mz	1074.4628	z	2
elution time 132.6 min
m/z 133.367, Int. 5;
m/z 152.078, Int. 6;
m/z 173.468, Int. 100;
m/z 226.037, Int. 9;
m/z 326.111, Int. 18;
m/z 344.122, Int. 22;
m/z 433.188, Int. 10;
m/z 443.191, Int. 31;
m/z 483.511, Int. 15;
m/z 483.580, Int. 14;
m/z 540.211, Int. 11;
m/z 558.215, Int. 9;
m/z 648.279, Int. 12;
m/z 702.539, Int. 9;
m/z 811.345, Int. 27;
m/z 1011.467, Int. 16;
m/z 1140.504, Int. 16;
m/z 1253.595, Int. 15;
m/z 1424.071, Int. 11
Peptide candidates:
* (fo)-NSNVDSSYLESLYQSC(cm)PR - 0.90
Modified residues: formylation on the N-terminus and carboxymethylation on C16 | Theoretical neutral mass: 2146.9113 Da | Matched intensity: 52% | Cleavages seen: 9 of 17 | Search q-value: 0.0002 | Protein match: Zinc finger CCCH-type antiviral protein 1 (ZC3HAV1, Q7Z2W4) | Residues: 630-647 | Organism: Homo sapiens | Observed mass: 2146.911 Da | Order not shown by the fragments: N1-N3, S6-Y8, S11-L12, Q14-S15, C16-R18
Fragment assignments:
m/z 133.367, Int. 5 [?];
m/z 152.078, Int. 6 [?];
m/z 173.468, Int. 100 [?];
m/z 226.037, Int. 9 [?];
m/z 326.111, Int. 18 [b3-H2O+];
m/z 344.122, Int. 22 [b3+];
m/z 433.188, Int. 10 [y3+];
m/z 443.191, Int. 31 [b4+];
m/z 483.511, Int. 15 [?];
m/z 483.580, Int. 14 [?];
m/z 540.211, Int. 11 [b5-H2O+];
m/z 558.215, Int. 9 [b5+];
m/z 648.279, Int. 12 [y5+];
m/z 702.539, Int. 9 [?];
m/z 811.345, Int. 27 [y6+];
m/z 1011.467, Int. 16 [y8+];
m/z 1140.504, Int. 16 [y9+];
m/z 1253.595, Int. 15 [y10+];
m/z 1424.071, Int. 11 [?]

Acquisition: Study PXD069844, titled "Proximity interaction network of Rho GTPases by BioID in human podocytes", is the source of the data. The sample was obtained from Homo sapiens. Sample conditions: material: immortalized podocytes, streptavidin pulldown; treatment: BioID bait Cdc42; genotype: wild type. Digestion was done with trypsin. The instrument in this experiment was Orbitrap Fusion.